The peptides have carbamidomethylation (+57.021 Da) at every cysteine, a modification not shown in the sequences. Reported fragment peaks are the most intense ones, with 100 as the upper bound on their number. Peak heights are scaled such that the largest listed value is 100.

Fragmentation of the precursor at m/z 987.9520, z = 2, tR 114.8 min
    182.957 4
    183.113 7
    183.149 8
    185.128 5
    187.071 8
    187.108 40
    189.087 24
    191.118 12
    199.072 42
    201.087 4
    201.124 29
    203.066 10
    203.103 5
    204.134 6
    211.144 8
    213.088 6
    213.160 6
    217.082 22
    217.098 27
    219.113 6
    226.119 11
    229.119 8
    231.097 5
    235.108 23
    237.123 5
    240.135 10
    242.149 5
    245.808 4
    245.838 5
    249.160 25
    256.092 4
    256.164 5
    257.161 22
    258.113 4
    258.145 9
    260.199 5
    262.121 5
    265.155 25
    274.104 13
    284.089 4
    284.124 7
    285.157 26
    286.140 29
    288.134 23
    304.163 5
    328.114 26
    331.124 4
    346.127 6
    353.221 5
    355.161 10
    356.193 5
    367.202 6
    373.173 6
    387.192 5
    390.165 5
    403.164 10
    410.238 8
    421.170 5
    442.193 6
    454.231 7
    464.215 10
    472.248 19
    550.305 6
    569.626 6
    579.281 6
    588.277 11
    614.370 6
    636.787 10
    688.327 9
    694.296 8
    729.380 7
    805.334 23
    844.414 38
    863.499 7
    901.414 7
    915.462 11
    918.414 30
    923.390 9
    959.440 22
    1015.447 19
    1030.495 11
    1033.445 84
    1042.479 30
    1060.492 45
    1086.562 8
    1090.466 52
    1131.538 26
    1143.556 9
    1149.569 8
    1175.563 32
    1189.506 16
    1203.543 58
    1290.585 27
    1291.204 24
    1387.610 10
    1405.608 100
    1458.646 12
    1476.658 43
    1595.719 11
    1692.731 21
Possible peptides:
- DTETDSRLDGLSDAFSVF, probability 0.99
Elemental formula: C84H127N21O34 | Share of listed intensity explained: 58% | Bonds covered: 11 of 17 | Precursor neutral mass: 1973.889 Da | Termini: one end was not made by the enzyme | Residues the ladder does not order: D1-T2, T4-R7, F15-S16, V17-F18
Peak identities: y2 (265.155), b2 (217.082), b3 (346.127), b7 (805.334), b8 (918.414), b9 (1033.445), b10 (1090.466), b11 (1203.543), b12 (1290.585), b13 (1405.608), b14 (1476.658), b2-H2O (199.072), b3-H2O (328.114), b12-H2O(2+) (636.787), b13-H2O (1387.610), b13-H2O(2+) (694.296), b14-H2O (1458.646), b16-H2O (1692.731), a2 (189.087), a11 (1175.563), int(LS-H2O) (183.113), int(DA) (187.071), int(SV) (187.108), int(AF-CO) (191.118), int(LS) (201.124), int(DS) (203.066), int(TE-CO) (203.103), int(TE-H2O) (213.088), int(FS-H2O) (217.098), int(AF) (219.113), int(LD) (229.119), int(TE) (231.097), int(FS) (235.108), int(GLS-H2O) (240.135), int(SDA-H2O) (256.092), int(GLS) (258.145), int(SDA) (274.104), int(LDG) (286.140), int(DGLS) (373.173), int(SDAF) (421.170)

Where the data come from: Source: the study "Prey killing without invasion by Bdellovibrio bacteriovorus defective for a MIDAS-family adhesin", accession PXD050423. Conditions of this sample: organism: Escherichia coli prey with Bdellovibrio bacteriovorus predator; strain: B. bacteriovorus HD100 Δbd0875 on E. coli S17-1; material: empty bdelloplasts enriched by Percoll gradient; genotype: predator deletion of bd0875 (MIDAS adhesin). Digestion was done with trypsin. Spectra were acquired by HCD fragmentation; the instrument was Q Exactive.